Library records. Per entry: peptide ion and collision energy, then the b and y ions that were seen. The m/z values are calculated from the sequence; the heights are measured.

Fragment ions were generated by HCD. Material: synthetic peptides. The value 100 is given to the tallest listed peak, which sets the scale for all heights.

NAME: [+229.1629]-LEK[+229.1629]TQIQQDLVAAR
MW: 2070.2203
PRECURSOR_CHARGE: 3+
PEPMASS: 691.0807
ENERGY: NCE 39
175.119	64 y1;
246.156	11 y2;
317.193	16 y3;
343.254	20 b1;
415.281	11 b3 2+;
416.262	11 y4;
465.805	18 b4 2+;
472.297	20 b2;
529.346	91 y5;
529.834	82 b5 2+;
586.376	34 b6 2+;
644.373	14 y6;
650.405	30 b7 2+;
714.435	9 b8 2+;
771.948	100 b9 2+;
800.473	7 y12 2+;
828.490	23 b10 2+;
864.994	7 y13 2+;
878.024	7 b11 2+;
900.490	20 y8;
913.543	2 b12 2+;
949.062	11 b13 2+;
1013.574	11 y9;
1058.661	5 b5;
1141.632	5 y10;
1242.680	7 y11

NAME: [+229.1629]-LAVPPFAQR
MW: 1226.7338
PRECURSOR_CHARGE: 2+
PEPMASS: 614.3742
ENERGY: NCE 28
175.119	19 y1;
303.178	1 y2;
343.254	36 b1;
358.198	1 y6 2+;
414.291	38 b2;
513.360	100 b3;
610.413	2 b4;
618.336	3 y5;
715.389	75 y6;
814.457	13 y7;
854.534	6 b6;
885.494	29 y8;
925.571	7 b7;
1053.629	6 b8

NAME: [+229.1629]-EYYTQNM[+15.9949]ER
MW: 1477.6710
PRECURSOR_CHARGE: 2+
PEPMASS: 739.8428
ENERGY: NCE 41
175.119	95 y1;
304.162	30 y2;
359.213	100 b1;
451.197	1 y3;
522.276	87 b2;
565.240	2 y4;
685.339	82 b3;
786.387	53 b4;
794.346	1 y6;
914.446	39 b5;
1028.489	23 b6;
1175.524	2 b7

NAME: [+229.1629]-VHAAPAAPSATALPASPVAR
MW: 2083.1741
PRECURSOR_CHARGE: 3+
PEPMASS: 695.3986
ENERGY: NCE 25
175.119	2 y1;
304.690	3 b4 2+;
349.203	11 y7 2+;
353.216	2 b5 2+;
388.734	12 b6 2+;
405.745	2 y8 2+;
424.253	19 b7 2+;
442.277	2 y4;
466.298	1 b2;
472.779	3 b8 2+;
516.295	8 b9 2+;
529.309	4 y5;
537.335	3 b3;
551.814	8 b10 2+;
600.346	3 y6;
602.338	17 b11 2+;
608.372	18 b4;
619.349	10 y13 2+;
637.856	19 b12 2+;
690.386	3 y15 2+;
694.398	8 b13 2+;
697.399	100 y7;
738.912	2 y16 2+;
776.462	6 b6;
810.483	20 y8;
847.499	36 b7;
881.520	12 y9;
982.568	11 y10;
1053.605	3 y11;
1102.621	1 b10;
1140.637	3 y12;
1237.690	10 y13;
1274.705	2 b12;
1387.790	3 b13

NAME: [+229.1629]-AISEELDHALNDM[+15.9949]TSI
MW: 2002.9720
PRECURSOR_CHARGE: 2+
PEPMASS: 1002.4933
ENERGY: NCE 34
110.071	25 H immonium;
219.134	2 y2;
301.207	16 b1;
320.182	2 y3;
414.291	14 b2;
501.323	6 b3;
562.793	70 b8 2+;
598.311	69 b9 2+;
630.366	10 b4;
654.854	29 b10 2+;
711.875	21 b11 2+;
759.409	28 b5;
769.388	50 b12 2+;
809.371	2 y7;
842.906	13 b13 2+;
872.493	17 b6;
893.430	6 b14 2+;
987.520	100 b7;
1017.467	3 y9;
1124.578	31 b8;
1195.616	20 b9;
1308.700	10 b10;
1422.743	4 b11

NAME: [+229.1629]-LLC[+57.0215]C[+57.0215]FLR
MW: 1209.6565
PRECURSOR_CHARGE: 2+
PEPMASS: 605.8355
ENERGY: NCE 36
175.119	100 y1;
288.203	7 y2;
343.254	46 b1;
435.271	7 y3;
456.338	34 b2;
595.302	11 y4;
616.369	37 b3;
755.333	20 y5;
776.400	60 b4;
868.417	47 y6;
923.468	52 b5;
1036.552	26 b6

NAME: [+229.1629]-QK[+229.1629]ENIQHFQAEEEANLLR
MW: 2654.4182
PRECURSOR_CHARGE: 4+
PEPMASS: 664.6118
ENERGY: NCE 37
120.081	22 F immonium;
175.119	11 y1;
288.203	2 y2;
358.247	3 b2 2+;
401.287	3 y3;
422.768	4 b3 2+;
446.263	17 b7 3+;
479.790	28 b4 2+;
495.286	8 b8 3+;
515.330	5 y4;
536.332	29 b5 2+;
537.972	17 b9 3+;
561.651	5 b10 3+;
586.367	26 y5;
600.361	100 b6 2+;
604.665	5 b11 3+;
647.679	3 b12 3+;
668.891	26 b7 2+;
690.693	2 b13 3+;
715.410	9 y6;
742.425	4 b8 2+;
806.454	2 b9 2+;
844.452	11 y7;
973.495	9 y8;
1044.532	17 y9;
1071.656	1 b5;
1172.591	7 y10;
1199.715	3 b6;
1319.659	3 y11

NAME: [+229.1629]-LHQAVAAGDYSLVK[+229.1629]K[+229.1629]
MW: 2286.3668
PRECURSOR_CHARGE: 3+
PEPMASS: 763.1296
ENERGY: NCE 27
343.254	33 b1;
376.276	33 y1;
473.347	11 y4 2+;
480.313	22 b2;
546.804	11 b9 2+;
598.394	100 y6 2+;
608.372	22 b3;
671.851	11 b11 2+;
679.409	11 b4;
684.419	11 y8 2+;
719.937	22 y9 2+;
733.534	22 y2;
755.456	33 y10 2+;
778.477	11 b5;
804.990	22 y11 2+;
840.508	33 y12 2+;
904.538	22 y13 2+;
956.556	22 b14 2+;
973.067	33 y14 2+;
1092.600	22 b9

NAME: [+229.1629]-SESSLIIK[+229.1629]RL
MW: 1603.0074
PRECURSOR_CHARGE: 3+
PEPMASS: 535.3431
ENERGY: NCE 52
288.203	15 y2;
317.202	31 b1;
323.234	2 y3 2+;
379.776	4 y4 2+;
436.318	4 y5 2+;
446.245	52 b2;
533.277	56 b3;
620.309	100 b4;
645.461	6 y3;
733.393	42 b5;
758.545	6 y4;
846.477	12 b6;
871.629	4 y5;
959.561	2 b7

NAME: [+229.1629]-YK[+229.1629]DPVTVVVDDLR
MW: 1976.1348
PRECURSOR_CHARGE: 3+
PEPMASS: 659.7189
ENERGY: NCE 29
175.119	3 y1;
288.203	46 y2;
403.230	5 y3;
433.263	100 b3 2+;
531.323	7 b5 2+;
581.847	4 b6 2+;
631.381	10 b7 2+;
680.916	12 b8 2+;
716.394	2 y6;
730.450	5 b9 2+;
787.963	9 b10 2+;
815.462	2 y7;
845.477	68 b11 2+;
865.518	2 b3;
902.019	1 b12 2+;
916.510	3 y8;
1112.631	29 y10